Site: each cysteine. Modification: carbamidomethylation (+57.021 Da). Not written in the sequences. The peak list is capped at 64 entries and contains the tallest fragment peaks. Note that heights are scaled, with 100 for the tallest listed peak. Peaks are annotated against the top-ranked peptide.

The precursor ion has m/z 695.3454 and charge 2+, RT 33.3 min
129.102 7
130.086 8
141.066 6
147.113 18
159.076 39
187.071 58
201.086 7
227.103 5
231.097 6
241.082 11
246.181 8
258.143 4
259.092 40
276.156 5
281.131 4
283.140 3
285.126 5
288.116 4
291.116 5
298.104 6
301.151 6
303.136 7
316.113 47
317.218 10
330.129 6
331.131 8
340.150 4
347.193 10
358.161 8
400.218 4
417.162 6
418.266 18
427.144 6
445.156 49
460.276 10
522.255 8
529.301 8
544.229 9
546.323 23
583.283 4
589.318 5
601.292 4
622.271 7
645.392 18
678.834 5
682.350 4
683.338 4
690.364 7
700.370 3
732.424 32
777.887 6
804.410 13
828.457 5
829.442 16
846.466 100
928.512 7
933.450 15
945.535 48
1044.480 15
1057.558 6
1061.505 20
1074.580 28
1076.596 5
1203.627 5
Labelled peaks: 129.102: y1-H2O, 130.086: y1-NH3, 147.113: y1, 159.076: a2, 187.071: b2, 201.086: AE internal, 231.097: EE-CO internal, 241.082: EE-H2O internal, 246.181: y2, 259.092: EE internal, 283.140: VNS-H2O internal, 288.116: a3, 298.104: b3-H2O, 301.151: VNS internal, 316.113: b3, 317.218: y3, 330.129: AEE internal, 340.150: EEV-H2O internal, 358.161: EEV internal, 400.218: VNSV internal, 417.162: a4, 418.266: y4, 427.144: b4-H2O, 445.156: b4, 529.301: y5-NH3, 544.229: b5, 546.323: y5, 645.392: y6, 732.424: y7, 828.457: y8-H2O, 829.442: y8-NH3, 846.466: y8, 928.512: y9-NH3, 945.535: y9, 1057.558: y10-NH3, 1074.580: y10, 1203.627: y11
Proposed sequence: DAEEVNSVQTAVK (prob. 0.99)
Modifications: none | Molecular formula: C57H96N16O24 | Intensity explained: 78% | Species: Homo sapiens | Measured neutral mass: 1388.676 Da

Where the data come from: The sample comes from Homo sapiens. Tandem mass spectra were obtained by HCD.